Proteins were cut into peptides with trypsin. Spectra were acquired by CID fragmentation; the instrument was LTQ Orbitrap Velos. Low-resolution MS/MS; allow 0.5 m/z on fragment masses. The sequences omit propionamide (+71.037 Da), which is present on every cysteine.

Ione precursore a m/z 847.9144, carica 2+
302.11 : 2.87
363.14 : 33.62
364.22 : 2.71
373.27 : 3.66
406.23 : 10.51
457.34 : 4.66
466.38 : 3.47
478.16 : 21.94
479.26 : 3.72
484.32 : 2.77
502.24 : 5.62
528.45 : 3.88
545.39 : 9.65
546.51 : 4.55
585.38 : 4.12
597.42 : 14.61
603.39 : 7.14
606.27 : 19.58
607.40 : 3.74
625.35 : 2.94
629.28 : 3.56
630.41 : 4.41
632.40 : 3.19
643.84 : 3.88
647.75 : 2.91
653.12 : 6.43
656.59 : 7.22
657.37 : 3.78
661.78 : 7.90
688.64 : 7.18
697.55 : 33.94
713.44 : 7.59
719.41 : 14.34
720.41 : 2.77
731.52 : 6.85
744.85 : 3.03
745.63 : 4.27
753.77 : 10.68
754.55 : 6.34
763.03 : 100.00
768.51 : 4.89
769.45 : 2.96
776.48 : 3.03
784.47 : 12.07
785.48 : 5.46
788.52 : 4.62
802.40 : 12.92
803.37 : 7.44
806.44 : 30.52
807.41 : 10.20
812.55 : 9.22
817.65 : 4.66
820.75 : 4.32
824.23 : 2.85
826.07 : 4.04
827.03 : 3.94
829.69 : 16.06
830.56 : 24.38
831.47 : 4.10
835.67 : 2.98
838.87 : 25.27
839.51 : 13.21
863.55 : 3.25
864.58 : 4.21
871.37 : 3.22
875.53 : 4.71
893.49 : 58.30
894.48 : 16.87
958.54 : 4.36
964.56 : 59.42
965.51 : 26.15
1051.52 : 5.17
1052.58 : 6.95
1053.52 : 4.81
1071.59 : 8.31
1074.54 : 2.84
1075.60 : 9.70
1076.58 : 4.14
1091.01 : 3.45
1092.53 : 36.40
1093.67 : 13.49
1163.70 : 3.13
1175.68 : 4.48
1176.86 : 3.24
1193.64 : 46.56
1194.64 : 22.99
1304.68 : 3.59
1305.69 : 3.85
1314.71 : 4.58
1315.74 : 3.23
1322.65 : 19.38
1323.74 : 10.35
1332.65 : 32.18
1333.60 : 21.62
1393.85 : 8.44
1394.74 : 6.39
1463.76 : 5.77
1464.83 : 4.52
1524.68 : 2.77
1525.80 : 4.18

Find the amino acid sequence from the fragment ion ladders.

Precursor at m/z 847.9144 and 2+, hence neutral mass 1693.814 Da.

Reading the y ions from the C-terminus, with water plus a proton (19.018) as the start:
y? 363.14: +344.12 = a gap of unknown composition
y? 478.16: +115.02 = D
y? 606.27: +128.11 = K/Q
y? 719.41: +113.14 = L/I
y? 806.44: +87.03 = S
y? 893.49: +87.05 = S
y? 964.56: +71.07 = A
y? 1092.53: +127.97 = K/Q
y? 1193.64: +101.11 = T
y? 1322.65: +129.01 = E
y? 1393.85: +71.20 = A
y? 1524.68: +130.83 = M
Last y ion to MH+: 170.14 = a gap that may be A + V, or G + L/I (this step gives no order)

b series from the N-terminal end, starting value H+ (1.007):
b? 302.11: +301.10 = a gap that may be D + W (this step gives no order)
b? 373.27: +71.16 = A
b? 502.24: +128.97 = E
b? 603.39: +101.15 = T
b? 802.40: +199.01 = a gap that may be A + K/Q (this step gives no order)
b? 1332.65: +530.25 = a gap of unknown composition
b? 1463.76: +131.11 = M
From the last b ion to the whole peptide (MH+, less water): 213.05 = a gap that may be G + R, or N + V (this step gives no order)

What the steps support is [170.14]MAET(K/Q)ASSL(K/Q)DM[213.05]; they leave the rest open. Any L could be I.

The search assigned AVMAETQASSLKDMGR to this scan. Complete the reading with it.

170.14 Da is AV, whose residues add up to 170.106.
213.05 Da is GR, whose residues add up to 213.123.
Whole peptide: calculated 1693.813 Da, measured 1693.814.

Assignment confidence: 99%
Explained peaks: 763.03 = y14++ | 964.56 = y9+ | 893.49 = y8+ | 1193.64 = y11+ | 1092.53 = y10+ | 697.55 = y13++ | 363.14 = y3+ | 1332.65 = b13+ | 806.44 = y7+ | 965.51 = y9+ isotope | 838.87 = precursor-H2O++ | 1194.64 = y11+ isotope | 478.16 = y4+ | 1333.60 = b13+ isotope | 606.27 = y5+ | 1322.65 = y12+ | 894.48 = y8+ isotope | 597.42 = y11++ | 719.41 = y6+ | 1093.67 = y10+ isotope | 802.40 = b8+ | 784.47 = b8-H2O+ | 1323.74 = y12+ isotope | 807.41 = y7+ isotope | 1075.60 = y10-NH3+ | 812.55 = y15++ | 1393.85 = y13+ | 1071.59 = b11-H2O+ | 713.44 = b7-H2O+ | 803.37 = b8+ isotope | 603.39 = b6+ | 1394.74 = y13+ isotope | 1463.76 = b14+ | 502.24 = b5+ | 875.53 = y8-H2O+ | 788.52 = y7-H2O+ | 1314.71 = b13-H2O+ | 1464.83 = b14+ isotope | 1175.68 = y11-H2O+ | 958.54 = b10-H2O+ | 1076.58 = y10-NH3+ isotope | 585.38 = b6-H2O+ | 1305.69 = y12-NH3+ | 607.40 = y5+ isotope | 479.26 = y4+ isotope | 373.27 = b4+ | 1176.86 = y11-H2O+ isotope | 871.37 = b9-H2O+ | 302.11 = b3+ | 1074.54 = y10-H2O+ | 720.41 = y6+ isotope | 1524.68 = y14+ | 484.32 = b5-H2O+ | 364.22 = y3+ isotope